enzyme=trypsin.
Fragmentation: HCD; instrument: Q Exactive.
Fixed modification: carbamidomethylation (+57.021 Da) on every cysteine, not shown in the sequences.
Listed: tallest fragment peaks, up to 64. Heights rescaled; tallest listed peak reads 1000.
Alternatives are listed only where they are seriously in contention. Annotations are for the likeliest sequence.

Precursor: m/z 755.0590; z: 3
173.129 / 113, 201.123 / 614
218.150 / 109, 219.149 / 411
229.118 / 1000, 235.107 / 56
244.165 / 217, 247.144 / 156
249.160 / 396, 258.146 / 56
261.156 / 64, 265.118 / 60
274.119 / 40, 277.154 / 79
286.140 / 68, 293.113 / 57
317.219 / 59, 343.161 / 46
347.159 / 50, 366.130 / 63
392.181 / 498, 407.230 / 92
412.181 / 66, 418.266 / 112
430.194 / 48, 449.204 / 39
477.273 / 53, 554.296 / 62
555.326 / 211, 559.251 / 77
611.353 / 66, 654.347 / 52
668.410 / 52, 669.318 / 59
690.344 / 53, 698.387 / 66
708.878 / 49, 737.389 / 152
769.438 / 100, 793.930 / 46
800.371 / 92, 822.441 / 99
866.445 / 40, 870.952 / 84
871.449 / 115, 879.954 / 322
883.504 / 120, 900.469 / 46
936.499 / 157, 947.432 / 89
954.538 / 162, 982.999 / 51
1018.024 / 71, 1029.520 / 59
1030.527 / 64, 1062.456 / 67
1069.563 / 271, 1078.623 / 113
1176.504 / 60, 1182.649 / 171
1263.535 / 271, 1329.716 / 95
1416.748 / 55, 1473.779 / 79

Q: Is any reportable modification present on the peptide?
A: Yes, this peptide carries deamidation on N5.

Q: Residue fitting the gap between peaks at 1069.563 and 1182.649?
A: Gap: 113.086 | Match: leucine or isoleucine (L/I) | Residue mass: 113.084

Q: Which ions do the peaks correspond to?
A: 218.150: y2; 317.219: y3; 418.266: y4; 555.326: y5; 668.410: y6; 883.504: y8; 954.538: y9; 1069.563: y10; 1182.649: y11; 1329.716: y12; 1416.748: y13; 708.878: y13^2; 1473.779: y14; 737.389: y14^2; 793.930: y15^2; 822.441: y16^2; 879.954: y17^2; 936.499: y18^2; 1018.024: y19^2; 229.118: b2; 392.181: b3; 870.952: y17-H2O^2; 871.449: y17-NH3^2; 201.123: a2; 235.107: int SF; 249.160: int YI-CO; 258.146: int LGS; 265.118: int EY-CO; 277.154: int YI; 286.140: int IN[Deamidated]G; 293.113: int EY; 343.161: int N[Deamidated]GLG; 449.204: int YIN[Deamidated]G

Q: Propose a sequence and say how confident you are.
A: VEYIN[Deamidated]GLGSFLDANTIHTVAK [99%]

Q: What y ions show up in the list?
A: y2, y3, y4, y5, y6, y8, y9, y10, y11, y12, y13, y14, y15, y16, y17, y18 and y19.

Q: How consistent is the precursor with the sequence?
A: The theoretical value, m/z 755.0583, yields a relative error of +0.9 ppm.